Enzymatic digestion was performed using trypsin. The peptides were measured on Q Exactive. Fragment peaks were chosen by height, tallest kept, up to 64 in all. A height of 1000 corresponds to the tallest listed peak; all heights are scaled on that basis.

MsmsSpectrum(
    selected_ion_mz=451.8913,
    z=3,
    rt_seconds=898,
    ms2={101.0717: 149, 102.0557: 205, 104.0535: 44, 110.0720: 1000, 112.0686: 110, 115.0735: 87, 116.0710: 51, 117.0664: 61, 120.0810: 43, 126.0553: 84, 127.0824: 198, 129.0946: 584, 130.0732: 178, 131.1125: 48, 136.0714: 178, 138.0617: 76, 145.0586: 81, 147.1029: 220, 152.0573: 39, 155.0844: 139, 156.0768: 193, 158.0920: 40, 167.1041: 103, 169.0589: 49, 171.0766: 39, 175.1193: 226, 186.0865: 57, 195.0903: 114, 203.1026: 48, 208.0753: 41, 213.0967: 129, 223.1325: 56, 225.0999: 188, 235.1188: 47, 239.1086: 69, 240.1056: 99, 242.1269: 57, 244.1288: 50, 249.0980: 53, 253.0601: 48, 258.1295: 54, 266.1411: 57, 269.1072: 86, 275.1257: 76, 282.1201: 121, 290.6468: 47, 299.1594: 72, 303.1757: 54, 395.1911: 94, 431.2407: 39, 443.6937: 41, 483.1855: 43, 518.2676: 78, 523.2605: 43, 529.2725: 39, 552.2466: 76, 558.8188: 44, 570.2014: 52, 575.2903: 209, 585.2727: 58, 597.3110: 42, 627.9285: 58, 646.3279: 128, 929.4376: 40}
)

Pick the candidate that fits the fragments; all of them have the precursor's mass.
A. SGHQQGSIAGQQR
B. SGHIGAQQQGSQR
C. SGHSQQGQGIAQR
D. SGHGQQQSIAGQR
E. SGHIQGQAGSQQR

E, that is, SGHIQGQAGSQQR.

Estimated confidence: 99%
Matched peaks: {"101.0717": "imm. Q", "110.0720": "imm. H", "117.0664": "a2", "145.0586": "b2", "158.0920": "y1-NH3", "175.1193": "y1", "282.1201": "b3", "290.6468": "b6++", "303.1757": "y2", "431.2407": "y3", "518.2676": "y4", "523.2605": "b5", "575.2903": "y5", "646.3279": "y6"}